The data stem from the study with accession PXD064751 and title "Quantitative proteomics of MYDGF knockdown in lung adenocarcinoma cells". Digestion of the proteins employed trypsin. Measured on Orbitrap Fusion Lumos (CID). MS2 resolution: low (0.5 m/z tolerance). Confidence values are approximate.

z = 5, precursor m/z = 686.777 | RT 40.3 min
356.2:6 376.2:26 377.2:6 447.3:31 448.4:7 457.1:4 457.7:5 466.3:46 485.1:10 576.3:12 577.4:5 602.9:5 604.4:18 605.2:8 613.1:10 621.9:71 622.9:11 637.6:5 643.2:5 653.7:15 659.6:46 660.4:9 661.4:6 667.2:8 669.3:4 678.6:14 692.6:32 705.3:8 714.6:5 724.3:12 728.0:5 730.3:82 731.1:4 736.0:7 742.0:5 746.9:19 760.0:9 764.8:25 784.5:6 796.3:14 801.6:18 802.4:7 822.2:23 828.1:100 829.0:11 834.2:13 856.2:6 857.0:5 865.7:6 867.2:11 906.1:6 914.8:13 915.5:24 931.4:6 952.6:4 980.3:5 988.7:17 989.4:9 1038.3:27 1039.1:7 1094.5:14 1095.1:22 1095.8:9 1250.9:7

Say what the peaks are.
y1 = 376.2, y2 = 447.3, y3 = 576.3, y4 = 705.3, y5 = 834.2, y6 = 931.4, y6^2+ = 466.3, y9^2+ = 621.9, y11^2+ = 728.0, y12^2+ = 801.6, b9^2+ = 736.0, b10^2+ = 764.8, b11^2+ = 822.2, b12^2+ = 865.7, b13^2+ = 914.8, b14^2+ = 988.7, b16^2+ = 1094.5, b8^2+ or y10^2+ = 678.6, y17^2+ or b15^2+ = 1038.3, y1 isotope = 377.2, y2 isotope = 448.4, y3 isotope = 577.4

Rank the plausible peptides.
  (+229.16)-VATPVDWK(+229.16)DGDSVM(+15.99)VLPTIPEEEAK(+229.16) 99%

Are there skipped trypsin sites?
The missed-cleavage count is 1, with no cut after K8.

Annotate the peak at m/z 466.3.
mz=466.3; ion=y6^2+; description=the last 6 residues (PEEEAK), charge 2+